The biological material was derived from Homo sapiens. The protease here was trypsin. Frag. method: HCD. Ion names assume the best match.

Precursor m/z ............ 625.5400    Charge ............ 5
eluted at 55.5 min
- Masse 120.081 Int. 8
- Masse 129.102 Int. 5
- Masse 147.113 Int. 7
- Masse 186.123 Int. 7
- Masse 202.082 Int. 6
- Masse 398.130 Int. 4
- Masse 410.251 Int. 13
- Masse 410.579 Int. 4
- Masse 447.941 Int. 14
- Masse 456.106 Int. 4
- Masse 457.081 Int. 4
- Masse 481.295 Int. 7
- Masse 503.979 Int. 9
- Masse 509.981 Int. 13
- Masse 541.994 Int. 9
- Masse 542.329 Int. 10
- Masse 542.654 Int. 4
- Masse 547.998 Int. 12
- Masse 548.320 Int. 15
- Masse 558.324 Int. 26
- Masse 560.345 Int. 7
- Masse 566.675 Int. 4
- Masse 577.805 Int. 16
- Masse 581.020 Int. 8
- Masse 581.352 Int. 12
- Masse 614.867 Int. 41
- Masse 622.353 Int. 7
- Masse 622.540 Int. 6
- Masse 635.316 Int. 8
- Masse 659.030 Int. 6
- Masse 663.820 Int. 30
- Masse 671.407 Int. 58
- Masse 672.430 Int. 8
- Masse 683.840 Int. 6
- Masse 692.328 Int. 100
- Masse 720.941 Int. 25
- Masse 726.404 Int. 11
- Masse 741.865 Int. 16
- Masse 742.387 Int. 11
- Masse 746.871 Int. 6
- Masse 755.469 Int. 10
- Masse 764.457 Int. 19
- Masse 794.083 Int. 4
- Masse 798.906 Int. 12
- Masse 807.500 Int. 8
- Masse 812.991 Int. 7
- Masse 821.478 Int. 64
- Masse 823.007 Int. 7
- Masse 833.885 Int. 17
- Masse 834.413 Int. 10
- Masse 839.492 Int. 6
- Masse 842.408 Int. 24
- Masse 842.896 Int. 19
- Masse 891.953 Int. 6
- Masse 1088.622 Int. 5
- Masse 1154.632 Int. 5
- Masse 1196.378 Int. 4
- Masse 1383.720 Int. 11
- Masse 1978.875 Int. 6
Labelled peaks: 147.113 = y1 +K | 726.404 = y5 | 839.492 = y6 +I | 577.805 = y9^2 +GEE | 635.316 = y10^2 +D | 663.820 = y11^2 +G | 692.328 = y12^2 +G | 741.865 = y13^2 +V | 842.408 = y15^2 +SN | 891.953 = y16^2 +V | 581.352 = b5 | 558.324 = b9^2 | 614.867 = b10^2 +L | 410.251 = b10^3 | 671.407 = b11^2 +L | 447.941 = b11^3 | 720.941 = b12^2 +V | 764.457 = b13^2 +S | 509.981 = b13^3 | 821.478 = b14^2 +N | 547.998 = b14^3 | 581.020 = b15^3 +V | 129.102 = y1-H2O | 833.885 = y15-NH3^2 | 755.469 = b13-H2O^2 | 202.082 = internal-SN | 120.081 = imm(F)
Best candidate: LRPVDQLRHLLVSNVGGDGEEIERFFK - 0.99
Formula: C139H223N41O41
Calculated mass: 3122.6625 Da
Precursor error: +0.4 ppm
Backbone bonds with an ion: 14 of 26
Taxon: Homo sapiens
Neutral mass: 3122.664 Da
Order not shown by the fragments: L1-D5, Q6-H9, G19-E21, E23-F26